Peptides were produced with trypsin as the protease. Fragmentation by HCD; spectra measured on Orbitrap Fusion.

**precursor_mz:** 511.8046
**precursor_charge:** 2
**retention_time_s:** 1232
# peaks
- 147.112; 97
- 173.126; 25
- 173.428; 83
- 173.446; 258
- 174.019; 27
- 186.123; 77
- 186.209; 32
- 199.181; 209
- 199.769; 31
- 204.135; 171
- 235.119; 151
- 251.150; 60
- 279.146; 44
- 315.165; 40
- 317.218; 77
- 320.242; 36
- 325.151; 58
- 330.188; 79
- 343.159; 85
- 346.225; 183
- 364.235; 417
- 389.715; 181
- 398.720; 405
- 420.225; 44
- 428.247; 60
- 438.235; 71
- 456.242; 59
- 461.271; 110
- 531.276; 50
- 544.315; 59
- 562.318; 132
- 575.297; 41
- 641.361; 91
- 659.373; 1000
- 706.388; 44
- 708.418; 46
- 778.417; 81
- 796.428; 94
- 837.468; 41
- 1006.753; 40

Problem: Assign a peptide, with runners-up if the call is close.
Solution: LIHPTGSLGK (prob. 0.99)

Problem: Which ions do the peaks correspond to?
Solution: {"y_7+": 659.373, "b_3+": 364.235, "y_8++": 398.720, "a_2+": 199.181, "b_3-H2O+": 346.225, "y_8-H2O++": 389.715, "y_2+": 204.135, "internal HP": 235.119, "y_6+": 562.318, "y_5+": 461.271, "y_1+": 147.112, "y_8+": 796.428, "y_7-H2O+": 641.361, "internal PTGS": 343.159, "y_8-H2O+": 778.417, "y_7++": 330.188, "y_3+": 317.218, "y_2-H2O+": 186.123, "internal IH": 251.150, "internal PTGSL": 456.242, "b_7+": 706.388, "internal GSLG": 315.165}

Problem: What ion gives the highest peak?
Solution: The m/z 659.373 peak is y_7+, meaning the last 7 residues (PTGSLGK), charge 1+.